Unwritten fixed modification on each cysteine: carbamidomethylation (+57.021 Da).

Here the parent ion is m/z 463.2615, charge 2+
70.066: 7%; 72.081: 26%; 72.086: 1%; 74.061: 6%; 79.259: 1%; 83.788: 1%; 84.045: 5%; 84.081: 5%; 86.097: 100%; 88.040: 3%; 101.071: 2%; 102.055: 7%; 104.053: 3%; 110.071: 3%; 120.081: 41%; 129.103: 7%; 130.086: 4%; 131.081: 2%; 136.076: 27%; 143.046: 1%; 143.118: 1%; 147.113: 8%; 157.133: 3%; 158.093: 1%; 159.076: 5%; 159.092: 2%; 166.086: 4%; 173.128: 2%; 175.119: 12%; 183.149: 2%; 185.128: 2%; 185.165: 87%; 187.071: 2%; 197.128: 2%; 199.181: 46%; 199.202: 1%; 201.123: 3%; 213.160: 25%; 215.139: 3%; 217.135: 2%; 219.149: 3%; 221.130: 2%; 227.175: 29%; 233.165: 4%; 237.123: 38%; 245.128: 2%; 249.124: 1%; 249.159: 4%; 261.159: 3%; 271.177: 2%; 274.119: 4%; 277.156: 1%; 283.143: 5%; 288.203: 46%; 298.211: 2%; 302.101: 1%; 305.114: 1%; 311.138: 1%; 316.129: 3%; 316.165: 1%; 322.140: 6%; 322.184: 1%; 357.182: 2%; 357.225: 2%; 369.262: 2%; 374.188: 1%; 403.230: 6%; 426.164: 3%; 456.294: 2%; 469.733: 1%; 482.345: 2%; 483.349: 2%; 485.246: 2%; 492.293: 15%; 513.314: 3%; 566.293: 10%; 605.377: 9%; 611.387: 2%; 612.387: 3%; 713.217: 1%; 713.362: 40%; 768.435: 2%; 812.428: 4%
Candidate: LVFYDLR
Confidence in the match: 99%
Modified residues: none
Calculated mass: 924.5069 Da
Precursor mass error: +1.7 ppm
Intensity explained: 59%
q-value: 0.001
Precursor neutral mass: 924.508 Da
What each peak is: 72.081 V immonium, 86.097 L/I immonium, 88.040 D immonium, 120.081 F immonium, 136.076 Y immonium, 158.093 y1-NH3, 175.119 y1, 185.165 a2, 213.160 b2, 271.177 y2-NH3, 283.143 internal-FY-CO, 288.203 y2, 311.138 internal-FY, 357.182 y5++, 403.230 y3, 426.164 internal-FYD, 566.293 y4, 713.362 y5, 812.428 y6

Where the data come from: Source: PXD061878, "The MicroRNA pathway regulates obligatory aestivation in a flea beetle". Sample species: Psylliodes chrysocephalus. Sample details: material: whole body, adult females (pool of 4). The sample was digested using trypsin. MS instrument: Q Exactive | fragmentation: HCD.